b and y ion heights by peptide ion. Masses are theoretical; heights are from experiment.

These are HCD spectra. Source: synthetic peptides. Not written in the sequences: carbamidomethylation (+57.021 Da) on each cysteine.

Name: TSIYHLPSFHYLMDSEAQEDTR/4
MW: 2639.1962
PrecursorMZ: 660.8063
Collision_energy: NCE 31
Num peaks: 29
175.119 12 y1
189.087 10 b2
276.167 100 y2
302.171 6 b3
324.651 4 y5++
360.170 5 y6++
391.194 32 y3
465.234 2 b4
520.236 67 y4
592.298 29 b10++
602.293 20 b5
648.295 58 y5
673.830 35 b11++
715.377 33 b6
719.332 36 y6
729.314 2 y12++
730.372 36 b12++
795.892 12 b13++
848.374 3 y7
853.406 40 b14++
896.922 18 b15++
935.406 1 y8
961.443 19 b16++
996.962 5 b17++
1046.531 5 b9
1183.589 6 b10
1346.653 3 b11
1457.621 1 y12
1459.737 2 b12

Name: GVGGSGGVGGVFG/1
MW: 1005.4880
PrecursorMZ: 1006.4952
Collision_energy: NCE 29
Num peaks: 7
223.108 64 y2
271.140 55 b4
415.194 100 b6
472.215 51 b7
571.283 74 b8
685.326 68 b10
784.395 79 b11

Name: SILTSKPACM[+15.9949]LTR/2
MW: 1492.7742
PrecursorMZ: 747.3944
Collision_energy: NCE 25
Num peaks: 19
175.119 5 y1
201.123 20 b2
276.167 2 y2
314.207 14 b3
415.255 13 b4
496.754 5 y8++
502.287 5 b5
540.270 4 y9++
590.794 20 y10++
630.382 7 b6
647.336 40 y11++
696.317 3 y5
703.878 2 y12++
767.354 2 y6
864.407 100 y7
992.502 11 y8
1079.534 16 y9
1180.581 16 y10
1293.665 4 y11

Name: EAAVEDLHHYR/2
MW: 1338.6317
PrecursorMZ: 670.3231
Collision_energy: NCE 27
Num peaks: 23
175.119 23 y1
201.087 26 b2
272.124 52 b3
338.182 41 y2
371.193 16 b4
420.709 10 y6++
475.241 63 y3
485.230 22 y7++
500.235 5 b5
534.765 52 y8++
570.283 73 y9++
605.802 25 y10++
612.300 55 y4
615.262 13 b6
725.384 38 y5
728.346 5 b7
840.411 49 y6
865.405 18 b8
969.454 100 y7
1002.464 16 b9
1068.522 34 y8
1139.559 20 y9
1165.527 8 b10

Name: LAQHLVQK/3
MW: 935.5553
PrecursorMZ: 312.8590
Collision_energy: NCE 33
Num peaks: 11
147.113 98 y1
185.128 11 b2
275.171 64 y2
312.695 62 y5++
374.240 100 y3
376.724 2 y6++
412.243 7 y7++
450.246 100 b4
487.324 62 y4
563.330 4 b5
624.383 56 y5

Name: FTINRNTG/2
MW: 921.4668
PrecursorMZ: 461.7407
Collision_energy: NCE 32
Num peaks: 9
177.087 3 y2
249.123 18 b2
337.683 1 y6++
447.231 6 y4
561.274 57 y5
632.352 3 b5
674.358 100 y6
746.394 4 b6
775.406 49 y7

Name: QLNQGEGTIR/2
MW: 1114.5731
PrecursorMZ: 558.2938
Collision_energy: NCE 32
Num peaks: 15
175.119 22 y1
242.150 18 b2
288.203 12 y2
356.193 20 b3
380.701 2 y7++
389.251 7 y3
437.723 3 y8++
446.272 56 y4
484.251 1 b4
541.273 18 b5
575.315 20 y5
632.336 100 y6
760.395 34 y7
874.438 97 y8
987.522 10 y9